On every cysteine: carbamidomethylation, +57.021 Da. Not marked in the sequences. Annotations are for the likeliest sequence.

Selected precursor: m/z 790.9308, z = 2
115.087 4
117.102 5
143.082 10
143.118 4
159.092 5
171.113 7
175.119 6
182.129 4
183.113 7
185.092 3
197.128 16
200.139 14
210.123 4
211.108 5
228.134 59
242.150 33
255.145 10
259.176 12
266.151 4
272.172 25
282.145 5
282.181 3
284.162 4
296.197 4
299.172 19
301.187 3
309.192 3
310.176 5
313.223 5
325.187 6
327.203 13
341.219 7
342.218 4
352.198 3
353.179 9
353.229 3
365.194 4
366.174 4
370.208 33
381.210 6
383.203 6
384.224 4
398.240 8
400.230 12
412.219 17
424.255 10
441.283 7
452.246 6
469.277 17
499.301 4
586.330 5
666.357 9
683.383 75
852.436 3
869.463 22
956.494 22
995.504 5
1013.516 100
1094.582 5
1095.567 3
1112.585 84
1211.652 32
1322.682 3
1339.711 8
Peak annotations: y(1) at 175.12 | y(2) at 272.17 | y(3) at 400.23 | y(4) at 499.30 | y(5) at 586.33 | y(6) at 683.38 | y(7) at 869.46 | y(8) at 956.49 | y(9) at 1013.52 | y(10) at 1112.59 | y(11) at 1211.65 | y(12) at 1339.71 | b(2) at 143.08 | b(3) at 242.15 | b(4) at 370.21 | b(5) at 469.28 | y(2)-17 at 255.15 | y(3)-17 at 383.20 | y(6)-17 at 666.36 | y(7)-17 at 852.44 | y(9)-18 at 995.50 | y(10)-18 at 1094.58 | y(10)-17 at 1095.57 | y(12)-17 at 1322.68 | b(4)-18 at 352.20 | b(4)-17 at 353.18 | b(5)-17 at 452.25 | a(2) at 115.09 | a(5) at 441.28 | int. AV-28 at 143.12 | int. AV at 171.11 | int. PS at 185.09 | int. VQ-28 at 200.14 | int. VQ at 228.13 | int. PSV-18 at 266.15 | int. PSV at 284.16 | int. AVQ at 299.17 | int. VQP at 325.19 | int. VQV at 327.20 | int. QVVG at 384.22 | int. AVQV at 398.24 | int. PSVQ at 412.22 | W immonium at 159.09
Top candidate: AAVQVVGSWPSVQPR (confidence 0.99)
Modified residues: none | Molecular formula: C71H113N21O20 | Error: -0.0 ppm | Explained intensity: 86% | Measured neutral mass: 1579.847 Da

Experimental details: Acquired with HCD fragmentation. Sample: chemically synthesised peptides.